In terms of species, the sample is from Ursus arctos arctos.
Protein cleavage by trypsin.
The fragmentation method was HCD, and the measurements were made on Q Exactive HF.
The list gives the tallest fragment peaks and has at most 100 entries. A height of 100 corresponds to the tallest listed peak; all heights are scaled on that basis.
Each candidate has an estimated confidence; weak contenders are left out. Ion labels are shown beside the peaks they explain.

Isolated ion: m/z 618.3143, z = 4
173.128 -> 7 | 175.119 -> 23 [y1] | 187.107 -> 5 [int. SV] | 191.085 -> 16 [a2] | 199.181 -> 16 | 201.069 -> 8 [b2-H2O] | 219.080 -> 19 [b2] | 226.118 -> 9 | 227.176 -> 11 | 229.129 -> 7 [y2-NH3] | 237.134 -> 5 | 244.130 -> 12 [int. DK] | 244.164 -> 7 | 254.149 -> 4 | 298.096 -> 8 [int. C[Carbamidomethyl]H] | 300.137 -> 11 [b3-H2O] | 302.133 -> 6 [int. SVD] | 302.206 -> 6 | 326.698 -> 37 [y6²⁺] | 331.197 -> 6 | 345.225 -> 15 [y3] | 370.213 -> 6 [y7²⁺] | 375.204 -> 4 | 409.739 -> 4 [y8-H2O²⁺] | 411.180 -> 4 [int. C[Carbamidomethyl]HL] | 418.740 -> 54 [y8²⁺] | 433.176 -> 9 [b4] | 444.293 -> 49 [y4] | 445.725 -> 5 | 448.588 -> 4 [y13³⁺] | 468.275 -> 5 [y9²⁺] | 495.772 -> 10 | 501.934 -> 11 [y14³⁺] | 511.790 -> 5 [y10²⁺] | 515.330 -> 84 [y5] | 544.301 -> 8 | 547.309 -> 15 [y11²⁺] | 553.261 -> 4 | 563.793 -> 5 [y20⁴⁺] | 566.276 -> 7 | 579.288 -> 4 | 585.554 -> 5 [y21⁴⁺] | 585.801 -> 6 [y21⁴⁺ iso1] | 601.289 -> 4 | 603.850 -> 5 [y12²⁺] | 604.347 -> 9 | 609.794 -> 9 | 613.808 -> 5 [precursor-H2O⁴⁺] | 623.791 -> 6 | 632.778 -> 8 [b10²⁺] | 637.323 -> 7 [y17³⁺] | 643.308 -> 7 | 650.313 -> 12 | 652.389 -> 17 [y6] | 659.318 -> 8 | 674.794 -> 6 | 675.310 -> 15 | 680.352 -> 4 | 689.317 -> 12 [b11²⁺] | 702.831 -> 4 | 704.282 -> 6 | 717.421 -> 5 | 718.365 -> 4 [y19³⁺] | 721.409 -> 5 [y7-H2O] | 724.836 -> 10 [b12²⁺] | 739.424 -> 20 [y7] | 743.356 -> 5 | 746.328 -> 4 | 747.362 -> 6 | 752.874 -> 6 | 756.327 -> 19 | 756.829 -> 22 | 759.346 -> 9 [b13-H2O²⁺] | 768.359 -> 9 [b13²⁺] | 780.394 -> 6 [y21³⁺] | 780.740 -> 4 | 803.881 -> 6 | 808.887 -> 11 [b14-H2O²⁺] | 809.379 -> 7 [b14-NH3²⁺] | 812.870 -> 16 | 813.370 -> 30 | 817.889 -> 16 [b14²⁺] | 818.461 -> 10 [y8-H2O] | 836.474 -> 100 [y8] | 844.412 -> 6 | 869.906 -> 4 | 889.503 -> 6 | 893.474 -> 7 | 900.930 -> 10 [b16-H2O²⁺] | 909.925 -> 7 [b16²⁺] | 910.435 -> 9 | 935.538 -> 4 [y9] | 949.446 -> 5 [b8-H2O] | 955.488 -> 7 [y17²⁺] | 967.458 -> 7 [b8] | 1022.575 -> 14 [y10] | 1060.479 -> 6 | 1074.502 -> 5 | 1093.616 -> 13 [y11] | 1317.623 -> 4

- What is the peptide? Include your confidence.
  MSVDKYKDC[Carbamidomethyl]HLASVPSHAVVAR [99%]